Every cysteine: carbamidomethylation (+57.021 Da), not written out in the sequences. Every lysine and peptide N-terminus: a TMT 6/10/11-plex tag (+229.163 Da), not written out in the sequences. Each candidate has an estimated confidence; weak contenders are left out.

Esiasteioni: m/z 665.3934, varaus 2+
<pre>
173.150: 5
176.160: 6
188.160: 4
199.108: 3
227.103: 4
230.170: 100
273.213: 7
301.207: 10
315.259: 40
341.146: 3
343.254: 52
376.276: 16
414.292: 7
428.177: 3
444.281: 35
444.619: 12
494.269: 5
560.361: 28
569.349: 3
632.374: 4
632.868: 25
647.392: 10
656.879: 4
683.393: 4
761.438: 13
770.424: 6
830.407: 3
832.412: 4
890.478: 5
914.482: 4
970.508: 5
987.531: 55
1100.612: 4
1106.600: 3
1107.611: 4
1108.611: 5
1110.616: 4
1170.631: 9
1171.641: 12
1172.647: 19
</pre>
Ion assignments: 199.11: int(PE-CO), 227.10: int(PE), 230.17: tag ion, 315.26: a1, 341.15: int(PEN), 343.25: b1, 376.28: y1, 428.18: int(PENS), 494.27: y7(2+), 560.36: y3, 569.35: b3, 647.39: y4, 656.88: precursor-NH3(2+), 683.39: b4, 761.44: y5, 770.42: b5, 890.48: y6, 970.51: y7-NH3, 987.53: y7
Matches:
1) LPENSPSK - 99%
Modified residues: only the fixed ones | Formula: C53[13C]8H102N12[15N]2O18 | Calculated mass: 1328.7706 Da | Intensity explained: 66% | Bonds covered: 6 of 7 | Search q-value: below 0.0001 | Protein's organism: Rattus norvegicus | Observed mass: 1328.772 Da

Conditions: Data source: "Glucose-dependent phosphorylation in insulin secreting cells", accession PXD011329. Sample organism: Rattus norvegicus. Experimental condition: strain: INS-1E; material: cell lysate; medium: Krebs-Ringer bicarbonate HEPES buffer; multiplexed conditions: high glucose 16.7 mM and low glucose 2.5 mM at 5, 30 and 60 min. Protein cleavage by trypsin. Mass spectrometer: LTQ Orbitrap Elite.